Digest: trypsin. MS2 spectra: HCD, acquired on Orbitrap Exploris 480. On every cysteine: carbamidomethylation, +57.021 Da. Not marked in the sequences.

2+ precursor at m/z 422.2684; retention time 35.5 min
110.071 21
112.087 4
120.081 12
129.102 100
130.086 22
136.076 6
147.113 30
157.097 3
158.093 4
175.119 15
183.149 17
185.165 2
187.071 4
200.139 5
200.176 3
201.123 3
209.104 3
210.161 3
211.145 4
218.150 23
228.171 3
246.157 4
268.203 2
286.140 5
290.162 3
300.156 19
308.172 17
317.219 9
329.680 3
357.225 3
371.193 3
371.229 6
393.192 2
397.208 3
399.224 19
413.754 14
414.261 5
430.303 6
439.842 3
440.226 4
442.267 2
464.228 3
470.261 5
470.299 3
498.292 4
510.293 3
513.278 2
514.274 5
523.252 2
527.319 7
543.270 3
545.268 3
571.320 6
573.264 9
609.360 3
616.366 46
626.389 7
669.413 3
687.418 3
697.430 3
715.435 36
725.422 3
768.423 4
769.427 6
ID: KVGELVAK - 99%
Modified residues: none
Calculated mass: 842.5226 Da
Bond coverage: 6 of 7
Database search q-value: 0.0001
Order taken from the database: G3-E4
Identified fragments: 129.102 -> y1-H2O | 130.086 -> y1-NH3 | 147.113 -> y1 | 200.139 -> y2-H2O | 200.176 -> a2 | 201.123 -> y2-NH3 | 210.161 -> b2-H2O | 211.145 -> b2-NH3 | 218.150 -> y2 | 228.171 -> b2 | 286.140 -> int VGE | 300.156 -> int GEL | 317.219 -> y3 | 397.208 -> b4-NH3 | 399.224 -> int VGEL | 413.754 -> prec-NH3++ | 430.303 -> y4 | 510.293 -> b5-NH3 | 527.319 -> b5 | 609.360 -> b6-NH3 | 616.366 -> y6 | 626.389 -> b6 | 697.430 -> b7 | 715.435 -> y7